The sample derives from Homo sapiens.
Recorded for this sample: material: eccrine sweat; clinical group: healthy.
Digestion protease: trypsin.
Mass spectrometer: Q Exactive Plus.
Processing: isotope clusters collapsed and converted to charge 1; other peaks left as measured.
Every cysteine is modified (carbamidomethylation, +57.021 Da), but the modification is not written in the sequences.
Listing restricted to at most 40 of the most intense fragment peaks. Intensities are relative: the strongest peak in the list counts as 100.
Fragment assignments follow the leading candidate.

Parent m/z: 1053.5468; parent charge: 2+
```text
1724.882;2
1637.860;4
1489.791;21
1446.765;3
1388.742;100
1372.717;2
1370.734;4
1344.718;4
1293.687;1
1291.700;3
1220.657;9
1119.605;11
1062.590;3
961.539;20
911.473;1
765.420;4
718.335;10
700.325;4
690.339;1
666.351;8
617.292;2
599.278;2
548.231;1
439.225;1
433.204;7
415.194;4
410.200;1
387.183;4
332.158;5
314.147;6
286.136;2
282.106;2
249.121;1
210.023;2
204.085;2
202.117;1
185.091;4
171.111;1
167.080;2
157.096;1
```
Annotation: {"VG internal": 157.096, "PS-H2O internal": 167.080, "b2": 171.111, "PS internal": 185.091, "FT internal": 249.121, "b3": 286.136, "PSF-H2O internal": 314.147, "PSF internal": 332.158, "PSFT internal": 433.204, "y3": 439.225, "b6-H2O": 599.278, "b6": 617.292, "y6": 666.351, "a7": 690.339, "b7-H2O": 700.325, "b7": 718.335, "y7": 765.420, "y9": 961.539, "y10": 1062.590, "y11": 1119.605, "y12": 1220.657, "y13": 1291.700, "y14-H2O": 1370.734, "y14": 1388.742, "y15": 1489.791}
Shortlist:
- GLDPSFTPATGTPVVGGLTYR | 99%
Modified residues: none; Precursor error: -0.1 ppm; Intensity explained: 87%; Cleavages seen: 12 of 20; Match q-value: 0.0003; Protein match: Arginase-1 (ARG1, P05089); Residues: 235-255; Taxon: Homo sapiens